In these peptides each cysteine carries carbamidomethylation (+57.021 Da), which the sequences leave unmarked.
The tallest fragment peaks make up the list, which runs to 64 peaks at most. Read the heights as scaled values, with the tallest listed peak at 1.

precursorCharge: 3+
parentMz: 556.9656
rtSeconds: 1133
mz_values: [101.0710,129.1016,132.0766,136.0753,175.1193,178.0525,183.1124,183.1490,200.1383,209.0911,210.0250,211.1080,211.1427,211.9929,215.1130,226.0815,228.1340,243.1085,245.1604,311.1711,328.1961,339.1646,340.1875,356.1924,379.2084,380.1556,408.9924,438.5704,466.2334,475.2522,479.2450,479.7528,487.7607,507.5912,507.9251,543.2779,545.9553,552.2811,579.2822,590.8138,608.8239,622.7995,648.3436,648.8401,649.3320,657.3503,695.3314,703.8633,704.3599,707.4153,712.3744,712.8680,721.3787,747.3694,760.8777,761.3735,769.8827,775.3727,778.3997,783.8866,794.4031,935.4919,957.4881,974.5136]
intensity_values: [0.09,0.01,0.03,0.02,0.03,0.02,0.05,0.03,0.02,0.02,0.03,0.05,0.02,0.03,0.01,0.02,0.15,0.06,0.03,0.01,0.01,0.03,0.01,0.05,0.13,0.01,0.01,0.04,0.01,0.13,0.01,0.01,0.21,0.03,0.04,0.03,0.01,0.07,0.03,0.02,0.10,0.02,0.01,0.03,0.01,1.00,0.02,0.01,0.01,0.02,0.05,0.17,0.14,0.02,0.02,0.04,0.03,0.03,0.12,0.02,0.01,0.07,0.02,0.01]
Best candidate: INQPIEPLNRDFGR (very high, 99%)
Error: +0.4 ppm | Explained intensity: 76% | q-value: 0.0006 | Species: Homo sapiens | Observed mass: 1667.875 Da
Peaks accounted for: {"y11 2+": 657.3503, "y8 2+": 487.7607, "y12-NH3 2+": 712.8680, "b2": 228.1340, "y12 2+": 721.3787, "y3": 379.2084, "y13 2+": 778.3997, "y10 2+": 608.8239, "Imm-Q": 101.0710, "y9 2+": 552.2811, "int NQ": 243.1085, "b3": 356.1924, "b2-NH3": 211.1080, "y12-H2O 2+": 712.3744, "y11 3+": 438.5704, "y9-H2O 2+": 543.2779, "y11-NH3 2+": 648.8401, "int PI-CO": 183.1490, "b3-NH3": 339.1646, "y1": 175.1193, "y13-NH3 2+": 769.8827, "a2": 200.1383, "y8-NH3": 957.4881, "int PI": 211.1427, "int PIE": 340.1875, "y8-NH3 2+": 479.2450, "y11-H2O 2+": 648.3436, "y8": 974.5136, "a3": 328.1961, "y2-NH3": 215.1130}

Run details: Biological source: Homo sapiens. Sample conditions: material: sperm; extract: acid-extracted protamines, gel bands of protamine 1 and 2. enzyme=trypsin. The mass spectrometer used for acquisition was Orbitrap Fusion Lumos.